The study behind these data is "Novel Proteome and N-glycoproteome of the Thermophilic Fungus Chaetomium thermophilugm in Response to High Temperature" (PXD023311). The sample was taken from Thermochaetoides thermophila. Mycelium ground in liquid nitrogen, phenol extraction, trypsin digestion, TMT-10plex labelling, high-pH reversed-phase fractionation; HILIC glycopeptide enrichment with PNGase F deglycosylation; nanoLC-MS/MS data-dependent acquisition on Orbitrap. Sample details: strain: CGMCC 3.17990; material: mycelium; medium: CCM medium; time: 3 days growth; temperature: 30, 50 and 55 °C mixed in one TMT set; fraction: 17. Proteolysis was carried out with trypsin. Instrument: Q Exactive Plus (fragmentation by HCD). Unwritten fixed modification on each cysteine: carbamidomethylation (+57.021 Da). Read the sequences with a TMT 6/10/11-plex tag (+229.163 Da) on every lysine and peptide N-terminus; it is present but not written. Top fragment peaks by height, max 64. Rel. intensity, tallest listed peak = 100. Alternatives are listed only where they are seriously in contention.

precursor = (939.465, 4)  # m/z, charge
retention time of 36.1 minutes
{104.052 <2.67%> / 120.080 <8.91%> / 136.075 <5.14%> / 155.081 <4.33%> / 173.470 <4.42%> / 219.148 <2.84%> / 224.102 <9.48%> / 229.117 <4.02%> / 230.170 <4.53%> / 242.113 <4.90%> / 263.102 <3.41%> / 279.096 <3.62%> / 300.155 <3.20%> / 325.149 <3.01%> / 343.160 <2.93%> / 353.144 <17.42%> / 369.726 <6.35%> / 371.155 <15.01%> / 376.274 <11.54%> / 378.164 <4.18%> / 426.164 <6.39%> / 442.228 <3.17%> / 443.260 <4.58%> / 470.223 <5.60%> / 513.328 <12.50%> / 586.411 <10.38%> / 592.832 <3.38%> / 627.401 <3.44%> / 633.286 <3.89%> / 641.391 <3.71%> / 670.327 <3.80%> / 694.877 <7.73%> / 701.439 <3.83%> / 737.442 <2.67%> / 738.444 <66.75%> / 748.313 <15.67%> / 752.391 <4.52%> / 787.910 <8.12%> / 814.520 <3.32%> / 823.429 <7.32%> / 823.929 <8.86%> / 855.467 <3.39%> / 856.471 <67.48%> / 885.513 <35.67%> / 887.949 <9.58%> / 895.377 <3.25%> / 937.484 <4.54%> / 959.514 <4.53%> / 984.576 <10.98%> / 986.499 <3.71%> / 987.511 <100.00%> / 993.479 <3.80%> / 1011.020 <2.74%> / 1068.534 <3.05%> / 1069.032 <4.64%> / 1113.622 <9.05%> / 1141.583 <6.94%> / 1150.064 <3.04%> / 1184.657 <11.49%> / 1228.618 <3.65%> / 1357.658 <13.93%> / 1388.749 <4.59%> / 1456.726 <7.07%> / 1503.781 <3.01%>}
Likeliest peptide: LGLGGGGDMPGSEVYDFVEAADGFAEVFPQHK
Posterior probability: 0.99
Also possible: none
Modified residues: only the fixed ones; Theoretical neutral mass: 3753.8391 Da; Taxon: Chaetomium thermophilum; Observed mass: 3753.831 Da
Peaks accounted for:
| m/z | ion |
|---|---|
| 104.052 | immonium M |
| 120.080 | immonium F |
| 136.075 | immonium Y |
| 155.081 | int. PG |
| 224.102 | int. PGS-H2O |
| 229.117 | int. EV |
| 230.170 | intact tag |
| 242.113 | int. PGS |
| 263.102 | int. DF |
| 279.096 | int. YD |
| 300.155 | int. VEA |
| 369.726 | y4++ |
| 371.155 | int. PGSE |
| 376.274 | y1+ |
| 378.164 | int. VYD |
| 426.164 | int. YDF |
| 443.260 | y5++ |
| 470.223 | int. PGSEV |
| 592.832 | y8++ |
| 627.401 | b5+ |
| 633.286 | int. PGSEVY |
| 641.391 | y3+ |
| 694.877 | y10++ |
| 738.444 | y4+ |
| 752.391 | y11++ |
| 787.910 | y12++ |
| 823.429 | y13++ |
| 823.929 | y13++ isotope |
| 856.471 | b8+ |
| 885.513 | y5+ |
| 887.949 | y14++ |
| 937.484 | y15++ |
| 959.514 | a9+ |
| 984.576 | y6+ |
| 987.511 | b9+ |
| 1011.020 | y16++ |
| 1068.534 | y17++ |
| 1069.032 | y17++ isotope |
| 1113.622 | y7+ |
| 1141.583 | b11+ |
| 1150.064 | y18++ |
| 1184.657 | y8+ |
| 1228.618 | b12+ |
| 1357.658 | b13+ |
| 1388.749 | y10+ |
| 1456.726 | b14+ |
| 1503.781 | y11+ |